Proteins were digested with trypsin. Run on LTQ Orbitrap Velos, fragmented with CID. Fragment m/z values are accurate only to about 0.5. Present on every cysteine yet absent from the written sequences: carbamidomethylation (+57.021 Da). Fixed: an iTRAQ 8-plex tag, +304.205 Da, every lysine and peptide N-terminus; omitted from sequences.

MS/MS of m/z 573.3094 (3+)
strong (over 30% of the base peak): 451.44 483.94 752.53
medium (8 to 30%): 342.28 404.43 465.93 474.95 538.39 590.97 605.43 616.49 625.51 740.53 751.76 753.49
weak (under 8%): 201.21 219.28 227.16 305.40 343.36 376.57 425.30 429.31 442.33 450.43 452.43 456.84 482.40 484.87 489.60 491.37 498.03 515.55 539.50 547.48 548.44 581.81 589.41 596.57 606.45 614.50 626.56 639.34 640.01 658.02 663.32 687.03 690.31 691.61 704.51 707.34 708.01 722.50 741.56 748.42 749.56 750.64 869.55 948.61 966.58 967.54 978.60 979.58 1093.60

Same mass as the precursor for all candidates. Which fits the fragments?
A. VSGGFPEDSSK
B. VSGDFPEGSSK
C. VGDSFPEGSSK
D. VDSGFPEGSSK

Candidate A, VSGGFPEDSSK.

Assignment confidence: near certain
Peak identities: y1 +K at 451.44, y2 +S at 538.39, y3 +S at 625.51, y4 +D at 740.53, y5 +E at 869.55, y6 +P at 966.58, y6++ at 483.94, y9++ +GGF at 614.50, y10++ +S at 658.02, b1 +V at 404.43, b2 +S at 491.37, b3 +G at 548.44, b4 +G at 605.43, b5 +F at 752.53, b6++ +P at 425.30, b7 +E at 978.60, b8 +D at 1093.60, b8++ at 547.48, b9++ +S at 590.97, y4-H2O at 722.50, y6-H2O at 948.61, y6-H2O++ at 474.95, y1 13C at 452.43, y2 13C at 539.50, b4 13C at 606.45, y3 13C at 626.56, y4 13C at 741.56, b5 13C at 753.49, y6 13C at 967.54, b7 13C at 979.58